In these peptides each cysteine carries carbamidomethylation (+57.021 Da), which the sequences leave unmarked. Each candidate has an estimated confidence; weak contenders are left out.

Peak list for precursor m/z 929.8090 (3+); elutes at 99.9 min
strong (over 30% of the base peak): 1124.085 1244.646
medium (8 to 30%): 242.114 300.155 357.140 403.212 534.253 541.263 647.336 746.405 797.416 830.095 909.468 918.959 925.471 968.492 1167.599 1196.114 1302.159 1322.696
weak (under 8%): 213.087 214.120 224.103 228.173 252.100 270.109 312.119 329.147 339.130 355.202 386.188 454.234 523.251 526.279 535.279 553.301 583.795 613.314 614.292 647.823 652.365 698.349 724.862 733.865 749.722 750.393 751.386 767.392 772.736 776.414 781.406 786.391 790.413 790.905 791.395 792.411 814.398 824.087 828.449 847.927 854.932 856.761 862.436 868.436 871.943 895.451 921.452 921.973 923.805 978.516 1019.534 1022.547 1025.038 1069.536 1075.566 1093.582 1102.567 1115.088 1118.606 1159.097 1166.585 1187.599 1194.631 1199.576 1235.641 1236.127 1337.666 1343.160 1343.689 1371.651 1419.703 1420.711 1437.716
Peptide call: LADPGSPTLVQDRDGATALYVLMPMR
P(correct): 0.99
Runners-up: none found
PTMs: none; Monoisotopic mass: 2786.4095 Da; Precursor mass error: -1.6 ppm; Explained intensity: 79%; Bonds covered: 22 of 25; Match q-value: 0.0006; Measured neutral mass: 2786.405 Da; Residues the ladder does not order: G15-A16, P24-R26
Labelled peaks:
403.212 y3
534.253 y4
647.336 y5
746.405 y6
909.468 y7
1022.547 y8
1093.582 y9
1194.631 y10
1322.696 y12
1437.716 y13
797.416 y14^2
854.932 y15^2
918.959 y16^2
968.492 y17^2
1025.038 y18^2
1075.566 y19^2
1124.085 y20^2
1167.599 y21^2
1196.114 y22^2
1244.646 y23^2
830.095 y23^3
1302.159 y24^2
868.436 y24^3
1337.666 y25^2
300.155 b3
454.234 b5
541.263 b6
847.927 b17^2
386.188 y3-NH3
1419.703 y13-H2O
1420.711 y13-NH3
1115.088 y20-H2O^2
1159.097 y21-NH3^2
1187.599 y22-NH3^2
1235.641 y23-H2O^2
1236.127 y23-NH3^2
523.251 b6-H2O
724.862 b14-NH3^2
923.805 p-H2O^3
213.087 internal DP
224.103 internal PGS-H2O
242.114 internal PGS
270.109 internal DPG
357.140 internal DPGS
553.301 internal PGSPTL

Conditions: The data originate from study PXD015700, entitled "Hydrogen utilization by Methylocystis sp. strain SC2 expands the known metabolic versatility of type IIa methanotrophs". The sample under study is from Methylocystis hydrogenophila. Recorded for this sample: strain: SC2; material: cells. Protein digestion was performed with trypsin. Instrument for these spectra: Q Exactive.